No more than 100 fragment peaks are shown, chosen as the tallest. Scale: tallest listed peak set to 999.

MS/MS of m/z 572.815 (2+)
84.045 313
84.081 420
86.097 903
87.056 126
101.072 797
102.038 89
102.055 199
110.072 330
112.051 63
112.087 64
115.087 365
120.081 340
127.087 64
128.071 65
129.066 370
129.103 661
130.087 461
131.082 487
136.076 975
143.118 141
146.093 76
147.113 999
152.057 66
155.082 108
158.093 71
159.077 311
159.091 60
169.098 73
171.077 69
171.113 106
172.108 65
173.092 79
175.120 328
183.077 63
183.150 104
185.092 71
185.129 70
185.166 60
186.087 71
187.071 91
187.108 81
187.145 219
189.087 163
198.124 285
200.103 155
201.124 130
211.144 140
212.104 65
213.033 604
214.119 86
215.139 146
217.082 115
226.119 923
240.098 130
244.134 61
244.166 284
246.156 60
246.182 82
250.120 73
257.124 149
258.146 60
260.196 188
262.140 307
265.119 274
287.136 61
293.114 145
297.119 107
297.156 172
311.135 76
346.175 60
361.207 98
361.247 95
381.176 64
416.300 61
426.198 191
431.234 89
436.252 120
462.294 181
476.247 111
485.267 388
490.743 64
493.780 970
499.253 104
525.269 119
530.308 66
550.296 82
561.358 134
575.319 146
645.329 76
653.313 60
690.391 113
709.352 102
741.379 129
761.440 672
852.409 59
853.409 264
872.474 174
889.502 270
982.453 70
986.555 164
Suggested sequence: SAPQAEVTTLK
ID confidence: 99%
Monoisotopic mass: 1143.6136 Da | Share of listed intensity explained: 45% | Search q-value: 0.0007 | Species: Caenorhabditis elegans | Neutral mass: 1143.615 Da | Specificity: one end was not made by the enzyme
Peak labels:
- y1+, 147.113
- y9++, 493.780
- immonium L/I, 86.097
- immonium Q, 101.072
- y7+, 761.440
- y1-H2O+, 129.103
- a2+, 131.082
- y1-NH3+, 130.087
- immonium K-NH3, 84.081
- y9-NH3++, 485.267
- immonium E-H2O, 84.045
- b2+, 159.077
- y8+, 889.502
- immonium E, 102.055
- internal PQAE, 426.198
- y2+, 260.196
- y4+, 462.294
- y8-NH3+, 872.474
- internal APQ, 297.156
- y9+, 986.555
- y5+, 561.358
- y8-H2O++, 436.252
- internal PQAEV, 525.269
- y3+, 361.247

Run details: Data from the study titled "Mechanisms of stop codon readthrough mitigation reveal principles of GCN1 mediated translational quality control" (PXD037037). Species listed for the study: Caenorhabditis elegans and Homo sapiens. Protease for the digest: trypsin. Instrument and fragmentation method: Q Exactive HF, HCD.